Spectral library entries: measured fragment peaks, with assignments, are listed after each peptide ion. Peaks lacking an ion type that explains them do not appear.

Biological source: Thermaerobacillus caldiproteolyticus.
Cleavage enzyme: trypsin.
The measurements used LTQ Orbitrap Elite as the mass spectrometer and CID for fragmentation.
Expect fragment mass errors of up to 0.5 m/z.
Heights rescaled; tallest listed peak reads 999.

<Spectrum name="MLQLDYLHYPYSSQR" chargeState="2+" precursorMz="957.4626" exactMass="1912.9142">
<mzs>519.29 601.24 737.37 738.39 764.38 771.62 877.48 900.49 901.45 986.53 997.69 1014.58 1015.59 1037.50 1038.51 1149.59 1150.71 1151.63 1177.62 1178.68 1313.71 1428.71 1429.80</mzs>
<intensities>31 41 999 390 64 69 37 673 261 83 33 264 183 481 364 78 315 113 470 250 134 141 92</intensities>
<label>"y8²⁺" "b5" "y6" "y6 13C" "b6" "y12²⁺" "b7" "y7" "y7 13C" "a8" "b8-NH3" "b8" "b8 13C" "y8" "y8 13C" "a9" "y9" "y9 13C" "b9" "b9 13C" "y10" "y11" "y11 13C"</label>
</Spectrum>
P(correct): 99%

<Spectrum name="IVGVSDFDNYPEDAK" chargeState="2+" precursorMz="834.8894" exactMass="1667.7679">
<mzs>270.18 333.44 341.26 369.28 559.31 560.34 651.06 700.39 704.43 718.38 722.39 723.40 728.89 769.49 778.65 826.02 919.54 947.49 951.47 952.55 1092.57 1093.61 1098.59 1099.54 1110.60 1111.73 1213.58 1214.59 1282.66 1300.66 1301.67 1451.83 1452.77 1456.76 1457.79</mzs>
<intensities>48 47 141 111 999 158 52 91 86 114 223 54 263 47 150 98 157 65 306 92 112 171 186 125 335 136 247 96 47 852 415 68 59 275 160</intensities>
<label>"b3" "y3" "a4" "b4" "y5" "y5 13C" "y11²⁺" "b7-H2O or y12²⁺" "y6-H2O" "b7" "y6" "y6 13C" "y13²⁺" "y14-H2O²⁺" "y14²⁺" "precursor-H2O²⁺" "a9" "b9" "y8" "y8 13C" "b10-H2O" "b10-NH3" "y9" "y9 13C" "b10" "b10 13C" "y10" "y10 13C" "y11-H2O" "y11" "y11 13C" "b13" "b13 13C" "y13" "y13 13C"</label>
</Spectrum>
P(correct): 99%

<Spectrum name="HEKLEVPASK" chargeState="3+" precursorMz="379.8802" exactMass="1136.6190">
<mzs>129.08 147.05 201.57 234.10 267.14 305.17 368.93 395.16 402.25 403.28 452.90 487.49 496.40 501.27 502.32 508.22 630.35 637.34 736.40 737.43</mzs>
<intensities>242 82 275 96 96 94 892 55 999 322 159 144 313 303 50 45 93 64 195 59</intensities>
<label>"y1-H2O" "y1" "y4²⁺" "y2" "b2" "y3" "b6²⁺" "b3" "y4" "y4 13C" "b8²⁺" "b9-H2O²⁺" "b9²⁺" "y5" "y5 13C" "b4" "y6" "b5" "b6" "b6 13C"</label>
</Spectrum>
P(correct): 99%